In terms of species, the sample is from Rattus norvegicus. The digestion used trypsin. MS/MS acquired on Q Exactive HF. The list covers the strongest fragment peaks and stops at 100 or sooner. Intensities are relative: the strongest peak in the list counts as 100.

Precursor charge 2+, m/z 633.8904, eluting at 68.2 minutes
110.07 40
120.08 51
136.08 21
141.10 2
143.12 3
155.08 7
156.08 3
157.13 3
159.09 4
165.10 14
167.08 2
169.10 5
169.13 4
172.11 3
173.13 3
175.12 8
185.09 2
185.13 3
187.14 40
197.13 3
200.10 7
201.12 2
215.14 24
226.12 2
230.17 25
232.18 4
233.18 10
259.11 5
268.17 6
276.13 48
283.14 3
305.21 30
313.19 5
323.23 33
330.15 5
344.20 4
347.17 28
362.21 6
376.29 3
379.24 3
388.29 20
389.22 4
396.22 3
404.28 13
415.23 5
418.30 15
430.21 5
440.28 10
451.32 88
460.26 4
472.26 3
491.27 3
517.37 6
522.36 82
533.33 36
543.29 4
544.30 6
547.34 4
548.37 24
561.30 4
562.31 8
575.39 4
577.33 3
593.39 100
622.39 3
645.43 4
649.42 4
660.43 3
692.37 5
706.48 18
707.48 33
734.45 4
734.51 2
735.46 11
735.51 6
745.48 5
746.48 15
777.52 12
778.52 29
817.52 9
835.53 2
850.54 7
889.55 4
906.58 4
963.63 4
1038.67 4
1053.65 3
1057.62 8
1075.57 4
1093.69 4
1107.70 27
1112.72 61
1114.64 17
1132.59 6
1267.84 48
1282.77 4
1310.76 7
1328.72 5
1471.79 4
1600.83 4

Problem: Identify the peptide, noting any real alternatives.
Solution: TIFQAIAAK(tmtpro)
Certainty: secure

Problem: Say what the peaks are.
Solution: imm. F 120.08 | a2+ 187.14 | b2-H2O+ 197.13 | b2+ 215.14 | cleaved tag 305.21 | QAI internal 313.19 | b3-H2O+ 344.20 | FQA internal 347.17 | b3+ 362.21 | IFQ internal 389.22 | y1+ 451.32 | IFQA internal 460.26 | b4-H2O+ 472.26 | y2+ 522.36 | b5-H2O+ 543.29 | b5+ 561.30 | y3-H2O+ 575.39 | y3+ 593.39 | y4+ 706.48 | y5+ 777.52

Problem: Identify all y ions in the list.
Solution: y1, y2, y3, y4 and y5.

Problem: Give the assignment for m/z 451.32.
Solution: m/z 451.32 is labelled y1+, which refers to the last residue (K), charge 1+.

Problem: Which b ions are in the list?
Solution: b2, b3 and b5.

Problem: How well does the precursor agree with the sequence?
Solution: Referenced to the computed m/z of 633.8907, the error is -0.4 ppm.